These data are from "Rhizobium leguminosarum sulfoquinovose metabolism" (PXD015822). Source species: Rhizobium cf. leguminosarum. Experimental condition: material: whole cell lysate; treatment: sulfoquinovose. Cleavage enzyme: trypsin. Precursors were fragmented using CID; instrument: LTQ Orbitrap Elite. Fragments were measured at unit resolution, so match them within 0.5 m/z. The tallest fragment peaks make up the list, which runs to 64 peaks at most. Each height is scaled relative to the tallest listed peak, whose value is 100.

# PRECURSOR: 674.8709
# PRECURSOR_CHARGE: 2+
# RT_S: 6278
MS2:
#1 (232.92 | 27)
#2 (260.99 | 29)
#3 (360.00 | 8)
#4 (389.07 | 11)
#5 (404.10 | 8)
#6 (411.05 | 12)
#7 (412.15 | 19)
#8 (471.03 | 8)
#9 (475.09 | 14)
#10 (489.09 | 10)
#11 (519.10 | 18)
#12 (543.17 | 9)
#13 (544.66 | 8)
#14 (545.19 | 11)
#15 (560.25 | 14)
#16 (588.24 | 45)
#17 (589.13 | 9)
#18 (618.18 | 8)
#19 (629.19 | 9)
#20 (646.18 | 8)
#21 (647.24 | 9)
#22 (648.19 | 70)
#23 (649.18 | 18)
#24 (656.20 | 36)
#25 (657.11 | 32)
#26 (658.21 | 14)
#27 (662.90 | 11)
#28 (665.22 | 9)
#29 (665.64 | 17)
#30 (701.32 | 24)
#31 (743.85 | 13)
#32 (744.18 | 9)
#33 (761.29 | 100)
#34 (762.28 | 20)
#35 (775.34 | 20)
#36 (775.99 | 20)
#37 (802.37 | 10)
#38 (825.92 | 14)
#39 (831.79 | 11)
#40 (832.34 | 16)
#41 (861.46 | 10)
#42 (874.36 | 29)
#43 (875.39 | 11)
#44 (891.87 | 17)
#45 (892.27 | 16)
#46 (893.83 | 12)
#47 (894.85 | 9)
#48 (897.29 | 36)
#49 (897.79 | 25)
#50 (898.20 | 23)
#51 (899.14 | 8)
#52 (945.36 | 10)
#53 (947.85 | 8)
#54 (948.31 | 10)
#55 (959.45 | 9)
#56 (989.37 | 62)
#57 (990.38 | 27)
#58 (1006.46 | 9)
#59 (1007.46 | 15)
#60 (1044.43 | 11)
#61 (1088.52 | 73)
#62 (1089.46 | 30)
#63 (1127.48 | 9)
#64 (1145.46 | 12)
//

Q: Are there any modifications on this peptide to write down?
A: No reportable modification.

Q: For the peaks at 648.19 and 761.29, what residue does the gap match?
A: Gap: 113.10 | Match: leucine or isoleucine (L/I) | Residue mass: 113.08

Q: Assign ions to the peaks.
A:
404.10,y4
519.10,y5 +D
648.19,y6 +E
761.29,y7 +L
874.36,y8 +I
989.37,y9 +D
1088.52,y10 +V
544.66,y10++
618.18,y11++ +F
260.99,b2 +LF
360.00,b3 +V
475.09,b4 +D
588.24,b5 +I
701.32,b6 +L
945.36,b8 +ED
1044.43,b9 +V
1145.46,b10 +T
1127.48,b10-H2O
560.25,a5
802.37,a7
665.64,precursor-H2O++
589.13,b5 13C
649.18,y6 13C
762.28,y7 13C
875.39,y8 13C
990.38,y9 13C
1089.46,y10 13C

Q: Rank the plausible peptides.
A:
1. LFVDILEDVTGK (prob. 0.99)